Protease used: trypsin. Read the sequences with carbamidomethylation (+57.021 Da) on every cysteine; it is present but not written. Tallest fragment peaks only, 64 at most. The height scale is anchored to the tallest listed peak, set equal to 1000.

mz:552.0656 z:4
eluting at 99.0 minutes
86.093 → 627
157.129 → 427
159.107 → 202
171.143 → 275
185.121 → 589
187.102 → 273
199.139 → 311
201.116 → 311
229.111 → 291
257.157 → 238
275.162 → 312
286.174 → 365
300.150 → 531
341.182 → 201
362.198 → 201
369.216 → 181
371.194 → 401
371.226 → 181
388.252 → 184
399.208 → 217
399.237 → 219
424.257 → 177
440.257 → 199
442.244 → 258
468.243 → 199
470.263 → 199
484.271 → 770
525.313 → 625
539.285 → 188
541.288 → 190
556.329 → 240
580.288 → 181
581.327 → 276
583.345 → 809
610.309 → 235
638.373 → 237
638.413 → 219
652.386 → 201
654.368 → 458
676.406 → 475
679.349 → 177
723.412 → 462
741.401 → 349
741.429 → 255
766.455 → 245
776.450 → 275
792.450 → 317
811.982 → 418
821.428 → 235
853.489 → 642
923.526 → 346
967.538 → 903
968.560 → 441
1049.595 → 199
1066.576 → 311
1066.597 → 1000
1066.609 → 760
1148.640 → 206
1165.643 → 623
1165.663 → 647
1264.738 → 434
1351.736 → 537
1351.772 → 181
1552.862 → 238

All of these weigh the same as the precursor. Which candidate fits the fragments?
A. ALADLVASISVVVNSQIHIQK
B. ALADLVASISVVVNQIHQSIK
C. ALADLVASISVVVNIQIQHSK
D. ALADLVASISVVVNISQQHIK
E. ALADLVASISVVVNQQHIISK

A, namely ALADLVASISVVVNSQIHIQK.

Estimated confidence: 0.99
Peak identities: a(2) at 157.129, b(2) at 185.121, y(2)-H2O at 257.157, y(2) at 275.162, internal-SVV at 286.174, internal-LAD at 300.150, b(4) at 371.194, y(3)-NH3 at 371.226, y(3) at 388.252, b(5) at 484.271, y(4) at 525.313, b(6) at 583.345, y(5) at 638.413, b(7) at 654.368, y(12)(2+) at 676.406, b(8)-H2O at 723.412, b(8) at 741.401, y(6) at 766.455, y(14)(2+) at 776.450, y(15)(2+) at 811.982, y(7) at 853.489, b(10)-H2O at 923.526, y(8) at 967.538, y(9)-NH3 at 1049.595, y(9) at 1066.597, y(10)-NH3 at 1148.640, y(10) at 1165.663, y(11) at 1264.738, y(12) at 1351.772